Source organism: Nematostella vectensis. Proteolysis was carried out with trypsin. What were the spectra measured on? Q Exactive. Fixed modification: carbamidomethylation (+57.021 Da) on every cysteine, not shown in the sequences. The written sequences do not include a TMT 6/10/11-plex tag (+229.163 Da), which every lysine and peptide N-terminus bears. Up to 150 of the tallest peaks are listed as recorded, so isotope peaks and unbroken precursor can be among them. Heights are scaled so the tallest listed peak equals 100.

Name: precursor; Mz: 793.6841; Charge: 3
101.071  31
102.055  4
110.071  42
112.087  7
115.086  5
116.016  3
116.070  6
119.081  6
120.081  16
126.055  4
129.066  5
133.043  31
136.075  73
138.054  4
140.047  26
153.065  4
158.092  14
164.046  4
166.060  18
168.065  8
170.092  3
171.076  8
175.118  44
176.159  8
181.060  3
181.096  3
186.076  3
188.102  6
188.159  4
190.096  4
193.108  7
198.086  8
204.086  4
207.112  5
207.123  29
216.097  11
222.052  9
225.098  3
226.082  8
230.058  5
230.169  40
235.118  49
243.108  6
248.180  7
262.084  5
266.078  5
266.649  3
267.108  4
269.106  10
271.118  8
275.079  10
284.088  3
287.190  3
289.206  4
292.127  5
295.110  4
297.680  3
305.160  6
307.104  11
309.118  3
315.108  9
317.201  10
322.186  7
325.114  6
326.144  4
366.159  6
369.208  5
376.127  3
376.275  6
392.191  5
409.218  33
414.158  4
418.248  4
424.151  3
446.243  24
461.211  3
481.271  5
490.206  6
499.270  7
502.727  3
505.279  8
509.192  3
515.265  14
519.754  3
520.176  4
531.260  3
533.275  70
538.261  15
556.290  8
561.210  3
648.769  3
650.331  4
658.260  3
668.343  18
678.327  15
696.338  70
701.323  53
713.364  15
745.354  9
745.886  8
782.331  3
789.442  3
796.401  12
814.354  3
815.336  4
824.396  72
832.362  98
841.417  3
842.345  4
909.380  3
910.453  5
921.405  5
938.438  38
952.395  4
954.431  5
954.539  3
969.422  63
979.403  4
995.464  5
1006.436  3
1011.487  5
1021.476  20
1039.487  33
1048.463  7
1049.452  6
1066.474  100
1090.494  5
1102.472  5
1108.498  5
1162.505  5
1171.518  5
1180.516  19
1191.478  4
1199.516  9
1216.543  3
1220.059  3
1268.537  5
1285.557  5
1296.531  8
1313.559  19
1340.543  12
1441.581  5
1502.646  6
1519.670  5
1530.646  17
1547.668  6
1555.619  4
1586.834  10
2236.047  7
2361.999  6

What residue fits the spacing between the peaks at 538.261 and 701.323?
The gap comes to 163.062. The residue that fits is tyrosine (Y), residue mass 163.063.

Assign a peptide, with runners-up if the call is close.
SESYQNTCNPHMYESFR
Est. probability: 0.99

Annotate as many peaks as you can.
imm. Q 101.07; imm. E 102.06; imm. H 110.07; imm. R-NH3 112.09; imm. F 120.08; imm. C(cam) 133.04; imm. Y 136.08; y1-NH3 158.09; y1 175.12; int. NT-CO 188.10; int. NT-H2O 198.09; int. PH-CO 207.12; int. NT 216.10; cleaved tag 230.17; int. PH 235.12; int. QN 243.11; int. TC 262.08; int. HM 269.11; int. CN 275.08; a1 289.21; int. YQ 292.13; int. MY 295.11; y2-NH3 305.16; b1 317.20; y2 322.19; int. PHM 366.16; int. NTC 376.13; y3-NH3 392.19; y3 409.22; a2 418.25; int. MYE 424.15; b2 446.24; a3 505.28; int. CNPH 509.19; b3-H2O 515.27; b3 533.28; y4 538.26; int. HMYE 561.21; int. PHMYE 658.26; a4 668.34; b4-H2O 678.33; b4 696.34; y5 701.32; a5 796.40; y6-H2O 814.35; y6-NH3 815.34; b5 824.40; y6 832.36; y13(2+) 842.35; b6 938.44; y7-NH3 952.40; y7 969.42; a7 1011.49; b7-H2O 1021.48; b7 1039.49; y8-H2O 1048.46; y8-NH3 1049.45; y8 1066.47; y9-H2O 1162.51; a8 1171.52; y9 1180.52; b8 1199.52; a9 1285.56; b9-NH3 1296.53; b9 1313.56; y10 1340.54; a11 1519.67; b11-NH3 1530.65; b11 1547.67